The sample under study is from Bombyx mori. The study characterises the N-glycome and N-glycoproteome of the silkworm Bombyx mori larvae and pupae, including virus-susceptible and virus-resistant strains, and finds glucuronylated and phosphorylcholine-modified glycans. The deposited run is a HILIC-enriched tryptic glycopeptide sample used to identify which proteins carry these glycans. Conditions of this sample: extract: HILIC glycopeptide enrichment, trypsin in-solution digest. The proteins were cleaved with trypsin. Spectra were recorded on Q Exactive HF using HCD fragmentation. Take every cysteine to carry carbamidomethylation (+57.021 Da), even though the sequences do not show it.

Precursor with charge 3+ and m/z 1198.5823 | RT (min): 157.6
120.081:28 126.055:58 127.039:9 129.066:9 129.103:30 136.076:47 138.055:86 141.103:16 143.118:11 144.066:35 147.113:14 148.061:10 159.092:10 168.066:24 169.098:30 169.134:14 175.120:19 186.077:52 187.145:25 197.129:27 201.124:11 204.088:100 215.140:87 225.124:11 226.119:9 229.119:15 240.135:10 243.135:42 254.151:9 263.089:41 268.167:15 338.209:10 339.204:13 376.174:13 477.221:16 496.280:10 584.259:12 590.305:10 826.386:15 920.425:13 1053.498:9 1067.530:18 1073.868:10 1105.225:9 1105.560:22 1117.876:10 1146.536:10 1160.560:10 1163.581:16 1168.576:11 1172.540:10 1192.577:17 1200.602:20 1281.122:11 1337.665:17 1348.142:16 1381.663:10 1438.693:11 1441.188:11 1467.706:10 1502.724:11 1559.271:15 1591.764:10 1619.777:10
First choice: EILGTAQSVGCTVEGRPPHDLIDDIN(deam)SGALTIDE
P(correct): 85%
Molecular formula: C151H245N41O58S | Calculated monoisotopic mass: 3592.7203 Da | Intensity explained: 30% | Bond coverage: 13 of 33 | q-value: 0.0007 | Residues the ladder does not order: E1-I2, G4-Q7, S8-V9, G10-G15, R16-D24, N26-S27, G28-A29
Peak identities: 148.061 -> y1, 215.140 -> a2, 225.124 -> b2-H2O, 243.135 -> b2, 263.089 -> y2, 338.209 -> b3-H2O, 376.174 -> y3, 477.221 -> y4, 496.280 -> b5-H2O, 590.305 -> y5, 920.425 -> y9, 1117.876 -> y32^3, 1192.577 -> precursor-H2O^3, 1281.122 -> b24^2, 1337.665 -> b25^2, 1348.142 -> y25^2, 1438.693 -> b27^2, 1441.188 -> y27^2, 1502.724 -> b15, 1559.271 -> b30^2, 1619.777 -> y31^2